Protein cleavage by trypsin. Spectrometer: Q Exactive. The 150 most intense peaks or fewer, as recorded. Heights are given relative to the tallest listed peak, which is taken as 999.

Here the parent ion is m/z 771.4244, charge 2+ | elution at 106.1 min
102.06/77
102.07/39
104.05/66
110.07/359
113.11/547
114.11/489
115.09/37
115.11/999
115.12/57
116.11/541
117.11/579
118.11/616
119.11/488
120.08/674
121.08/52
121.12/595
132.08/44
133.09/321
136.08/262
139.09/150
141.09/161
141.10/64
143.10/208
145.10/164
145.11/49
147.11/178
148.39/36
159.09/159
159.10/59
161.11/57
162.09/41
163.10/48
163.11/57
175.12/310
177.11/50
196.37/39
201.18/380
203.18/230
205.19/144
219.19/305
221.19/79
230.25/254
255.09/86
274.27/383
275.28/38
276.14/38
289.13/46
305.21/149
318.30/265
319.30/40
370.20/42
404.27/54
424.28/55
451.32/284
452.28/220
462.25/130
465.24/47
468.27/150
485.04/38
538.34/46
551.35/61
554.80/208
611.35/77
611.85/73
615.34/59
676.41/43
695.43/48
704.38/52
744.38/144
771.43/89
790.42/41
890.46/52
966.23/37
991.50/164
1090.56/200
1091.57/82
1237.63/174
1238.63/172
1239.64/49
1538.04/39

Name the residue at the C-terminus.
Arginine, R.

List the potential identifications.
(+304.21)-FVTWIEGVMR (confidence 99%)

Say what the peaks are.
102.06 is E immonium; 104.05 is M immonium; 113.11 is reporter ion; 114.11 is reporter ion; 115.11 is reporter ion; 115.12 is reporter ion; 116.11 is reporter ion; 117.11 is reporter ion; 118.11 is reporter ion; 119.11 is reporter ion; 121.12 is reporter ion; 159.09 is W immonium; 175.12 is y1; 289.13 is y2-NH3; 462.25 is y4; 551.35 is b2; 704.38 is y6; 771.43 is parent 2+; 890.46 is y7; 991.50 is y8; 1090.56 is y9; 1091.57 is y9 isotope

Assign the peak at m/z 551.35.
At m/z 551.35: b2, corresponding to the first 2 residues (FV), charge 1+.

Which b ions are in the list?
b2.

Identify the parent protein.
Plasminogen (PLG, P00747), residues 799 to 808.